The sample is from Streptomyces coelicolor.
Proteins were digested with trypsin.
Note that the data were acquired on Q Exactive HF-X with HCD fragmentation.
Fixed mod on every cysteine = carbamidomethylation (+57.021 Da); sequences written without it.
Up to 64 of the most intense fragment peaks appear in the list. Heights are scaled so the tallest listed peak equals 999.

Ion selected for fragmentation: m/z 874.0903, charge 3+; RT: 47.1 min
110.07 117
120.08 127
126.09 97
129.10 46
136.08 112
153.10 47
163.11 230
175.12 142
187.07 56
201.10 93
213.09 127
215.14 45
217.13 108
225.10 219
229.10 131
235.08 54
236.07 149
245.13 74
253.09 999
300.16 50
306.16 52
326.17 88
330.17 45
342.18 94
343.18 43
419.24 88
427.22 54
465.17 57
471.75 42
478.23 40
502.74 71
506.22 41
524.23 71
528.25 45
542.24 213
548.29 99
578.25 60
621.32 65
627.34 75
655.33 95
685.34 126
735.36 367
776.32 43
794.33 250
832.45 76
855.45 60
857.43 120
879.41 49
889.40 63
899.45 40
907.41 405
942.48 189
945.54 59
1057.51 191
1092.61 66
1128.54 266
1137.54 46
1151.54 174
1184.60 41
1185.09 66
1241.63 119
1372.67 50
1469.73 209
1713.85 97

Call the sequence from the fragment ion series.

The precursor, m/z 874.0903 with charge state 3+, has neutral mass 2619.249 Da.

y series, read from the C-terminus, starting from water plus a proton (19.018):
y1 175.12: +156.10 = R
y2 306.16: +131.04 = M
y3 419.24: +113.08 = L/I
y4 548.29: +129.05 = E
y5 685.34: +137.05 = H
y? 855.45: +170.11 = a gap consistent with A + V, or G + L/I
y? 942.48: +87.03 = S
y? 1057.51: +115.03 = D
y? 1128.54: +71.03 = A
y? 1241.63: +113.09 = L/I
y? 1372.67: +131.04 = M
y? 1469.73: +97.06 = P
y? 1713.85: +244.12 = a gap consistent with F + P, or L/I + M
What remains between the final y ion and the whole peptide (MH+)? 906.41 = an unresolved gap

b series read N-terminus first; origin at a proton (1.007):
b2 253.09: +252.08 = a gap consistent with D + H
b4 465.17: +212.08 = a gap consistent with D + P
b5 578.25: +113.08 = L/I
b7 794.33: +216.08 = a gap consistent with D + T, or E + S
b8 907.41: +113.08 = L/I
b10 1151.54: +244.13 = a gap consistent with F + P, or L/I + M

These singly charged ions give only part of the sequence: [gap 252.08][gap 212.08]L[gap 216.08]L[gap 244.13]PMLADS[gap 170.11]HELMR. Read L as L or I.

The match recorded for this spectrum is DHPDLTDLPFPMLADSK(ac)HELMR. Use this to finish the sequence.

The gap of 252.08 is DH, calculated 252.086.
The gap of 212.08 is PD, calculated 212.080.
The gap of 216.08 is TD, calculated 216.075.
The gap of 244.13 is PF, calculated 244.121.
The gap of 170.11 is K(ac), calculated 170.106.
Calculated mass 2619.246 Da; observed 2619.249 Da.

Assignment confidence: 99%
Annotated peaks:
175.12,y1
306.16,y2
419.24,y3
548.29,y4
685.34,y5
343.18,y5 2+
855.45,y6
942.48,y7
471.75,y7 2+
1057.51,y8
1128.54,y9
1241.63,y10
621.32,y10 2+
1372.67,y11
1469.73,y12
735.36,y12 2+
1713.85,y14
857.43,y14 2+
253.09,b2
465.17,b4
578.25,b5
794.33,b7
907.41,b8
502.74,b9 2+
1151.54,b10
235.08,b2-H2O
776.32,b7-H2O
889.40,b8-H2O
225.10,a2
879.41,a8
187.07,int AD
201.10,int PM-CO
213.09,int PD
215.14,int LT
217.13,int PF-CO
229.10,int PM
245.13,int PF
300.16,int LAD
326.17,int PDL
330.17,int DLT
342.18,int PFP
427.22,int PDLT
528.25,int PMLAD
542.24,int PDLTD
655.33,int PDLTDL
110.07,immonium H
120.08,immonium F
126.09,immonium K(ac)-NH3